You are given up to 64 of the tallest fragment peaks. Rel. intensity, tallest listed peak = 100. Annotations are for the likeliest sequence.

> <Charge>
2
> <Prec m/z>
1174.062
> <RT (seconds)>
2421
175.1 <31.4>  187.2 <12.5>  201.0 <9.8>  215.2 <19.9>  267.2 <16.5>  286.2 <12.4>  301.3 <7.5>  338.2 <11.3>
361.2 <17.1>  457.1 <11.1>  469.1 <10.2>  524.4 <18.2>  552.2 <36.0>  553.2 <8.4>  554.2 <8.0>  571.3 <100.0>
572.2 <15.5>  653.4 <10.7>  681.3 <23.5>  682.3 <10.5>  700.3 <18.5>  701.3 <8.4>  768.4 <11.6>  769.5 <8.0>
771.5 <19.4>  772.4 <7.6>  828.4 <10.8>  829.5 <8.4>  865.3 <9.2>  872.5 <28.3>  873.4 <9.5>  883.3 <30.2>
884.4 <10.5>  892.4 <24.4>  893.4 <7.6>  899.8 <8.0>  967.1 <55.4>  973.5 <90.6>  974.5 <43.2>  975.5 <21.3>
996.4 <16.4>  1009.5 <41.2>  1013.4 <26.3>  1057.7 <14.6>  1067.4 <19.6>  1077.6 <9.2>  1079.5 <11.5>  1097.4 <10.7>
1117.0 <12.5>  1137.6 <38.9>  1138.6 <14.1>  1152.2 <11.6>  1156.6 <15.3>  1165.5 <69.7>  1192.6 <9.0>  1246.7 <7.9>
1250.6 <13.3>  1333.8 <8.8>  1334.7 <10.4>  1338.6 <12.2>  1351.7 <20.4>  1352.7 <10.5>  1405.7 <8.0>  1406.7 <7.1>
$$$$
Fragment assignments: 175.1 is y1, 187.2 is a2, 215.2 is b2, 286.2 is b3 or y2-H2O, 361.2 is y3, 552.2 is b5, 553.2 is b5+i, 571.3 is y5, 572.2 is y5+i, 653.4 is a6, 681.3 is b6, 682.3 is b6+i, 700.3 is y6, 701.3 is y6+i, 768.4 is b7, 771.5 is y7, 772.4 is y7+i, 865.3 is b8-H2O, 872.5 is y8, 873.4 is y8+i, 883.3 is b8, 884.4 is b8+i, 967.1 is y17^2, 996.4 is b9, 1009.5 is y9, 1079.5 is b10-H2O, 1097.4 is b10, 1117.0 is y20^2, 1137.6 is y10, 1138.6 is y10+i, 1165.5 is prec-H2O^2, 1192.6 is b11-H2O, 1250.6 is y11, 1334.7 is y12-NH3, 1338.6 is b12, 1351.7 is y12, 1352.7 is y12+i
Proposed peptide: DVAEHESDLTIQHTAEPIGER, 0.99
Theoretical neutral mass: 2346.1088 Da; Bond coverage: 17 of 20; Organism: Mycolicibacterium smegmatis; Residues the ladder does not order: A3-E4, P17-I18, G19-E20

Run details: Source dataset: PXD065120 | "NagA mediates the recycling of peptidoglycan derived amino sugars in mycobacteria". The sample was sourced from Mycolicibacterium smegmatis. Conditions of this sample: material: whole cells; medium: Middlebrook 7H9; time: mid-exponential phase (OD600 0.8); genotype: nagA deletion mutant. The peptides result from digestion with trypsin. The instrument used was Orbitrap Fusion. Fragments were measured at unit resolution, so match them within 0.5 m/z.